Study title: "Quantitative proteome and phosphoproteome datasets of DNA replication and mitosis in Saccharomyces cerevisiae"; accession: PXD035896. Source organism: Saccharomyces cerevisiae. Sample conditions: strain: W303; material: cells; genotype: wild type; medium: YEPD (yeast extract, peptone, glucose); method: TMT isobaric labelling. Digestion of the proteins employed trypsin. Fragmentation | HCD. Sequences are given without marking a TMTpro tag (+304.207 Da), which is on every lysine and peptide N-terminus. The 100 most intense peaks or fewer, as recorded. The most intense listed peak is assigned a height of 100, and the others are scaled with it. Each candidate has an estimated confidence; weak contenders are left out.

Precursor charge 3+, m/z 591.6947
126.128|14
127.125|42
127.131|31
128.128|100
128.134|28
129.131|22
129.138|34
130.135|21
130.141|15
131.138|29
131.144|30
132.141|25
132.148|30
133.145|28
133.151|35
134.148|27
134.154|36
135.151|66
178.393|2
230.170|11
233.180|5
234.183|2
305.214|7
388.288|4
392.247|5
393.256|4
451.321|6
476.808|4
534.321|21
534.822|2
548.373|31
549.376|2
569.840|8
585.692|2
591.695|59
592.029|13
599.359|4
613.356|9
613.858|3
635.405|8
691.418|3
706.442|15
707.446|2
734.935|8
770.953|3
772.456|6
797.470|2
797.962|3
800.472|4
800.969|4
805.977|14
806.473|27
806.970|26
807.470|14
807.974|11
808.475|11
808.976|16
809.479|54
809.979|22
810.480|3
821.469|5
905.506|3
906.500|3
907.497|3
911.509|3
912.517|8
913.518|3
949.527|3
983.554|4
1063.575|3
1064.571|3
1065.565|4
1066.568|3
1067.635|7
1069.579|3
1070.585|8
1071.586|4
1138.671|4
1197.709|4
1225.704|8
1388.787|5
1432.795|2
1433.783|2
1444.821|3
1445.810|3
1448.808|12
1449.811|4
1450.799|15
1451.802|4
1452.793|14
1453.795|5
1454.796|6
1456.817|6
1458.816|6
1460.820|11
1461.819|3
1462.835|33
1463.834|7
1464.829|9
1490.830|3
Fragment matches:
126.128  reporter ion
127.125  reporter ion
127.131  reporter ion
128.128  reporter ion
128.134  reporter ion
129.131  reporter ion
129.138  reporter ion
130.135  reporter ion
130.141  reporter ion
131.138  reporter ion
131.144  reporter ion
132.141  reporter ion
132.148  reporter ion
133.145  reporter ion
133.151  reporter ion
134.148  reporter ion
134.154  reporter ion
135.151  reporter ion
305.214  tag ion
392.247  b1
451.321  y1
476.808  b3²⁺
534.321  b4²⁺
534.822  b4²⁺+i
548.373  y2
549.376  y2+i
569.840  b5²⁺
585.692  precursor-H2O³⁺
591.695  precursor³⁺
592.029  precursor³⁺+i
613.356  b6²⁺
613.858  b6²⁺+i
635.405  y3
691.418  y7²⁺
706.442  y4
707.446  y4+i
821.469  y5
949.527  y6
1067.635  b4
1138.671  b5
1197.709  a6
1225.704  b6
Best hit: SKQDASPK
P(correct): 99%
Modified residues: only the fixed ones
Theoretical neutral mass: 1772.0614 Da
Measured neutral mass: 1772.062 Da
Stretches of unproven order: none